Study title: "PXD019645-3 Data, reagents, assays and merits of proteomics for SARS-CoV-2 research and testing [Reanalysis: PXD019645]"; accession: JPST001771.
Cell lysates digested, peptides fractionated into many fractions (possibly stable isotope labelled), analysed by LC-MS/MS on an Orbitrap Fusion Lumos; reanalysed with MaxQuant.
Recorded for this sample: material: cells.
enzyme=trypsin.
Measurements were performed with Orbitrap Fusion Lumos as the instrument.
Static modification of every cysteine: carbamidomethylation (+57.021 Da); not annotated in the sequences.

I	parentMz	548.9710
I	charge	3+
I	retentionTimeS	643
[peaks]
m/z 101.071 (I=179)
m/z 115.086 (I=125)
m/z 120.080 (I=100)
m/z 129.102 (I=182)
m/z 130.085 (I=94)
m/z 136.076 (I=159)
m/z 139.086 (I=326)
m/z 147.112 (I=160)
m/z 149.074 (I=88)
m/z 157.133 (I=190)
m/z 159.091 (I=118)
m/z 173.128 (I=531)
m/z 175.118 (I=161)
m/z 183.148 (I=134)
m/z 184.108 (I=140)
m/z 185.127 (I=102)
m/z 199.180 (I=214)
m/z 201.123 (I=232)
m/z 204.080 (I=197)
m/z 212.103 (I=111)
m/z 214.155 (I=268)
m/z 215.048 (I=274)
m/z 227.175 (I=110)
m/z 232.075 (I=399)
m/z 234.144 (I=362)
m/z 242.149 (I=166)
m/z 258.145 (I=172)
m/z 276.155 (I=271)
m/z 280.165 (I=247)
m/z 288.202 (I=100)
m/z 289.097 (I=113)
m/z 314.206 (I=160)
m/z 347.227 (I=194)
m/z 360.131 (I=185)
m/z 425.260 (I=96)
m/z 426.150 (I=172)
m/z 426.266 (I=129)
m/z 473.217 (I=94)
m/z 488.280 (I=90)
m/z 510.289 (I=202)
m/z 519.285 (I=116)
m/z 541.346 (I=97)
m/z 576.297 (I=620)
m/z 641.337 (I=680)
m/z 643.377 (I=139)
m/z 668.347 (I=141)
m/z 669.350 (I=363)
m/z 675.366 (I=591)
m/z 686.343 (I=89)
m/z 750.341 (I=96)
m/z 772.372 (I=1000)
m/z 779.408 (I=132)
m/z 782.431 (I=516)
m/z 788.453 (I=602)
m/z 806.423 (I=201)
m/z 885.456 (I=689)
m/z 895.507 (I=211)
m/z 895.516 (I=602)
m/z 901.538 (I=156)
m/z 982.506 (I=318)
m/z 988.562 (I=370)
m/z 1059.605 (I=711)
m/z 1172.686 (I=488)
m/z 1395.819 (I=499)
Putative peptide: ACQIIASILVGKDEK
P(correct): 99%
PTMs: only the fixed ones
Elemental formula: C71H125N19O23S
Theoretical neutral mass: 1643.8916 Da
Precursor mass error: -0.3 ppm
Explained intensity: 37%
Backbone bonds with an ion: 12 of 14
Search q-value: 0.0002
Order taken from the database: A1-C2, K12-D13
Annotation:
- 1059.605: y10
- 576.297: y5
- 788.453: y7
- 675.366: y6
- 1395.819: y13-H2O
- 1172.686: y11
- 232.075: b2
- 988.562: y9
- 276.155: y2
- 204.080: a2
- 360.131: b3
- 129.102: y1-H2O
- 101.071: imm(Q)
- 258.145: y2-H2O
- 147.112: y1
- 314.206: int. SIL
- 901.538: y8
- 519.285: y4
- 473.217: b4
- 130.085: y1-NH3